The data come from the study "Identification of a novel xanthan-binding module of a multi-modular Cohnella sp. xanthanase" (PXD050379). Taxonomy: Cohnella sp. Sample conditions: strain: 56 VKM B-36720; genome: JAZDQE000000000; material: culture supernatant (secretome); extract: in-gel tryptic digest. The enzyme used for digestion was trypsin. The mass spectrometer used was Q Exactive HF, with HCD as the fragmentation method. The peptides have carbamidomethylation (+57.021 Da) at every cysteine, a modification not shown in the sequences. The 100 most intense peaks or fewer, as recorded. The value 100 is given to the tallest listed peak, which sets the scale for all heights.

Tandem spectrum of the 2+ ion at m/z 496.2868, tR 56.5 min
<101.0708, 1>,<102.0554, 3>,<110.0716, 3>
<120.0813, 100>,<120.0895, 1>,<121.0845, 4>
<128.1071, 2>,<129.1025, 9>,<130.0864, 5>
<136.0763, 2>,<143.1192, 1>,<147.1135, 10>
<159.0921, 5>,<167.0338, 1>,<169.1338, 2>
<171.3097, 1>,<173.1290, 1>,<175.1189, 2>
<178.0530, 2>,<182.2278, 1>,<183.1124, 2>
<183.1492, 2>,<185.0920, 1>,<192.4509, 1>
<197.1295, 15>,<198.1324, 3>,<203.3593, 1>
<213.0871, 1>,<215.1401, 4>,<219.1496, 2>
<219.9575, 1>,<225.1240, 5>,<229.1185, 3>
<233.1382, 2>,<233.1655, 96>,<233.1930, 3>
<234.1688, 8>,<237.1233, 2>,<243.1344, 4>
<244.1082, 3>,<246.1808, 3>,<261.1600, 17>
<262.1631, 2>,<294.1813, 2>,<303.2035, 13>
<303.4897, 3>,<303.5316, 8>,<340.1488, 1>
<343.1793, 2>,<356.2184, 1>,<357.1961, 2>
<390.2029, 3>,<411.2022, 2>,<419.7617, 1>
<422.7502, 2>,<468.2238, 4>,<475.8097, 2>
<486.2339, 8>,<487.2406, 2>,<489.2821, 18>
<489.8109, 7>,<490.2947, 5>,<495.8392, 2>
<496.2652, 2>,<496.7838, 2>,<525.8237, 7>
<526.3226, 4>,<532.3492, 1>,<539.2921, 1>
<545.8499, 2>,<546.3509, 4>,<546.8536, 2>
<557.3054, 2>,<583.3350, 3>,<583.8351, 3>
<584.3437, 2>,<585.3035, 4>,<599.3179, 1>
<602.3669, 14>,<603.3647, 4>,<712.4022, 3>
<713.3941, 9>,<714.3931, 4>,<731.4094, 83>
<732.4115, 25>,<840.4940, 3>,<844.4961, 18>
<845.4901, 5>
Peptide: FIELWGVK
Estimated probability: 0.99
Not ruled out: none in contention
Error: +5.2 ppm
Bond coverage: 7 of 7
Source protein: Metal-dependent carboxypeptidase (DFP98_10964, A0A3D9JTL3)
Protein positions: 150-157
Stretches of unproven order: none
What each peak is: imm. E = 102.0554, imm. F = 120.0813, imm. F isotope = 121.0845, y1-H2O = 129.1025, y1-NH3 = 130.0864, y1 = 147.1135, imm. W = 159.0921, int(IE-CO) = 215.1401, int(IE-H2O) = 225.1240, a2 = 233.1655, a2 isotope = 234.1688, int(IE) = 243.1344, int(WG) = 244.1082, y2 = 246.1808, b2 = 261.1600, b2 isotope = 262.1631, y3 = 303.2035, int(WGV) = 343.1793, int(IEL) = 356.2184, b3 = 390.2029, y7++ = 422.7502, int(ELWG) = 486.2339, int(ELWG) isotope = 487.2406, y4 = 489.2821, y5 = 602.3669, y5 isotope = 603.3647, y6-H2O = 713.3941, y6-H2O isotope = 714.3931, y6 = 731.4094, y6 isotope = 732.4115, y7 = 844.4961